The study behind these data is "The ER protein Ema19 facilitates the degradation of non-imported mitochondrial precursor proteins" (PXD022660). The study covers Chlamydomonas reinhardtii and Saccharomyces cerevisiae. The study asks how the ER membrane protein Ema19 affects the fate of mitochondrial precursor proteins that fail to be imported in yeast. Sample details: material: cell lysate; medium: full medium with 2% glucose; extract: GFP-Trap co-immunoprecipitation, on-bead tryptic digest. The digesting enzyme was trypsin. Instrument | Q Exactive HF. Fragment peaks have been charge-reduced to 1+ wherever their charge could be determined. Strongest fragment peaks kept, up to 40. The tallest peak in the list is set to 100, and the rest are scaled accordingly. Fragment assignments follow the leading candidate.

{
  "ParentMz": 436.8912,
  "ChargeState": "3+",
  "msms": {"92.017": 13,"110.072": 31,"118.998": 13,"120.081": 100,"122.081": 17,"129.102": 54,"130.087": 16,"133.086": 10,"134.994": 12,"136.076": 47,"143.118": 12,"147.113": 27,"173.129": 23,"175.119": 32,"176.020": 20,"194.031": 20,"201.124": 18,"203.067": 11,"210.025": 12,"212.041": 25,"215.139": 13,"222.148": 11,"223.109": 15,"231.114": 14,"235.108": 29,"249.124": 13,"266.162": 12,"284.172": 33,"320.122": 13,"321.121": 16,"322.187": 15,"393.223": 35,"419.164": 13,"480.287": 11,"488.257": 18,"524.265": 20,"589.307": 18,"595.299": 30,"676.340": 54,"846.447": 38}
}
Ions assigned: 110.072 -> Imm-H, 120.081 -> Imm-F, 129.102 -> y1-H2O, 130.087 -> y1-NH3, 147.113 -> y1, 173.129 -> a2, 201.124 -> b2, 203.067 -> int SD, 266.162 -> y2-H2O, 284.172 -> y2, 320.122 -> int DFG, 488.257 -> y4, 589.307 -> y5, 676.340 -> y6, 846.447 -> y8
ID: LSDFGLSTGFHK
Match confidence: 0.99
PTMs: none
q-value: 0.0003
Source protein: Serine/threonine-protein kinase CBK1 (CBK1, P53894)
Taxon: Saccharomyces cerevisiae
Residues the ladder does not order: L1-S2, D3-F4, G5-L6, G9-F10